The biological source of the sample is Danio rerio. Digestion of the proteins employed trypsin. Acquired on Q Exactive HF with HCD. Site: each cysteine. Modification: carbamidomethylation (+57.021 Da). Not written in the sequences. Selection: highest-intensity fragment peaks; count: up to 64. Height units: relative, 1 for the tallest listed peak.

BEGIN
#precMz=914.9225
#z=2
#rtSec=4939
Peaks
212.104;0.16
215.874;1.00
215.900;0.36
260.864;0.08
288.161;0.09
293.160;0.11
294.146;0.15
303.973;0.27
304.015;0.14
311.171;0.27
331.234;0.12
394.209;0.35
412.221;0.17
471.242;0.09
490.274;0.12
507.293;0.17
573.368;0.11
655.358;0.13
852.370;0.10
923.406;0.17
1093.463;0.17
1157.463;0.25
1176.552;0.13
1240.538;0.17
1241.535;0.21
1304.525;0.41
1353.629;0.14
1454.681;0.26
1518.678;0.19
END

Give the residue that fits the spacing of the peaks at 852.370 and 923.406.
Between the peaks lies a gap of 71.036, matching alanine (A), for which the residue mass is 71.037.

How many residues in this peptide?
Residue count: 15.

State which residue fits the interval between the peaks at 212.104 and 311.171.
The distance between the peaks is 99.067, which fits the residue mass of valine (V), 99.068.

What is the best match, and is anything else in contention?
NPVTIFSM(ox)ATNEM(ox)WR
Reliability: 0.99

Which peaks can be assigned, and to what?
852.370 y6, 923.406 y7, 1157.463 y9, 1304.525 y10, 1518.678 y12, 212.104 b2, 311.171 b3, 412.221 b4, 1240.538 y10-CH4SO, 1353.629 y11-CH4SO, 1454.681 y12-CH4SO, 293.160 b3-H2O, 294.146 b3-NH3, 394.209 b4-H2O, 507.293 b5-H2O, 1241.535 y10-CH4SO isotope

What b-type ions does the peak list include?
b2, b3 and b4.

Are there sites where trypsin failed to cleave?
Missed cleavages: none.

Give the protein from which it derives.
Single-stranded DNA-binding protein, mitochondrial (ssbp1, B8A5I7), residues 51 to 65.